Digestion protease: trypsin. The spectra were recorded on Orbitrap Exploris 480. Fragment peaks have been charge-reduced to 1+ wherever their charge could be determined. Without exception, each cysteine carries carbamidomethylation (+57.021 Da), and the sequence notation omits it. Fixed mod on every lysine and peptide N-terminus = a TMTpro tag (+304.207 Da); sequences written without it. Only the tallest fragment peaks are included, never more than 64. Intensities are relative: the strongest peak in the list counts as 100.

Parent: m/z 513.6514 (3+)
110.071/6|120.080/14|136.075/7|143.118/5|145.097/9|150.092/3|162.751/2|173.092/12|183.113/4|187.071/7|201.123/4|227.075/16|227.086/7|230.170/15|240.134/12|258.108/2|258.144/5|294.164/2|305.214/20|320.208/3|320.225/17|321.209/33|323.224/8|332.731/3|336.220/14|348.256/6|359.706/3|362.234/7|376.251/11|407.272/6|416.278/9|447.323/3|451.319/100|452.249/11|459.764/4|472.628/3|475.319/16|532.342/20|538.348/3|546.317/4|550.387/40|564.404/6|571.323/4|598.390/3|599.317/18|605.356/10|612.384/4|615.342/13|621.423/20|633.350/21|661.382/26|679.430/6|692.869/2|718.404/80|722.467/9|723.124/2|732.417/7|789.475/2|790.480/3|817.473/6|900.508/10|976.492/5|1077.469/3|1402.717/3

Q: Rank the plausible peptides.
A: AVGEGVTAVK - near certain, 99%

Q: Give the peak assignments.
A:
* 451.319 = y1
* 550.387 = y2
* 621.423 = y3
* 722.467 = y4
* 376.251 = b1
* 475.319 = b2
* 532.342 = b3
* 661.382 = b4
* 718.404 = b5
* 817.473 = b6
* 900.508 = b7-H2O
* 348.256 = a1
* 447.323 = a2
* 789.475 = a6
* 145.097 = TA-CO internal
* 173.092 = TA internal
* 183.113 = VT-H2O internal
* 187.071 = GE internal
* 201.123 = VT internal
* 240.134 = GVT-H2O internal
* 258.144 = GVT internal
* 305.214 = whole tag

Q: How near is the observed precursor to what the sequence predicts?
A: The m/z should be 513.6514 in theory, so the error is -0.1 ppm.

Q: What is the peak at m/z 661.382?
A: The signal at m/z 661.382 corresponds to b4, namely the first 4 residues (AVGE), charge 1+.

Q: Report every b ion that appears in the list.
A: b1, b2, b3, b4, b5 and b6.